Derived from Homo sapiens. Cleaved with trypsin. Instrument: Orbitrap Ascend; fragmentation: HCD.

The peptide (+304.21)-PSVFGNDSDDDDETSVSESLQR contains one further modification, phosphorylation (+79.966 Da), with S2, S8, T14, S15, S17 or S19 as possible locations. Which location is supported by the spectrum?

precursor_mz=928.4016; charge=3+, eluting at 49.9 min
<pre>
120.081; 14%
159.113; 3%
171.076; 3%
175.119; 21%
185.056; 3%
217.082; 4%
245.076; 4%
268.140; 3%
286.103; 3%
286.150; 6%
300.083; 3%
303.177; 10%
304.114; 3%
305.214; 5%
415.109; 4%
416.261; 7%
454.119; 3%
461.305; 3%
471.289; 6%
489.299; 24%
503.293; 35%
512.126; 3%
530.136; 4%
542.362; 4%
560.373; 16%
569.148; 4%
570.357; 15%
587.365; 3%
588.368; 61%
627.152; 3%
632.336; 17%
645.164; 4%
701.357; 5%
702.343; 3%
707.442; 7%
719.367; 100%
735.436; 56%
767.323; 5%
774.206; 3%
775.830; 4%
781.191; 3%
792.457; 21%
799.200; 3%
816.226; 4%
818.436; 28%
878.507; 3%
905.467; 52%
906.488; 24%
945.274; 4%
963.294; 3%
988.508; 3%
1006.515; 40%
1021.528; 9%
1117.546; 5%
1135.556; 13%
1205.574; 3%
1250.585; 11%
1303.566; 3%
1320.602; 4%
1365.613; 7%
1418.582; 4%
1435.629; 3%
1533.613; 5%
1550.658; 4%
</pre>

(+304.21)-PSVFGNDS(+79.97)DDDDETSVSESLQR, with S8 as the site. b2 at 489.299, b3 at 588.368 and b4 at 735.436 can be matched with the modification on S8, but not with it on S2. The site that agrees with y9 at 1006.515, y10 at 1135.556 and y11 at 1250.585 is S8 and not T14. Ion evidence (y8 at 905.467, y9 at 1006.515 and y10 at 1135.556) fits S8, not S15.

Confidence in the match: 0.99
What each peak is: y6 (719.367), b3 (588.368), b4 (735.436), y8 (905.467), y9 (1006.515), y4 (503.293), y7 (818.436), b2 (489.299), y1 (175.119), b5 (792.457), y5 (632.336), a3 (560.373), b3-H2O (570.357), immonium F (120.081), y10 (1135.556), y11 (1250.585), y2 (303.177), b7 (1021.528), a4 (707.442), y3 (416.261), y12 (1365.613), y2-NH3 (286.150), b2-H2O (471.289), y6-H2O (701.357), y10-H2O (1117.546), tag ion (305.214), b11 (1533.613), b10-H3PO4 (1320.602), b10 (1418.582), b12-H3PO4 (1550.658), SE internal (217.082), DE internal (245.076), SES internal (304.114), y9-H2O (988.508), b9-H3PO4 (1205.574), a2 (461.305), b11-H3PO4 (1435.629), SES-H2O internal (286.103), y6-NH3 (702.343)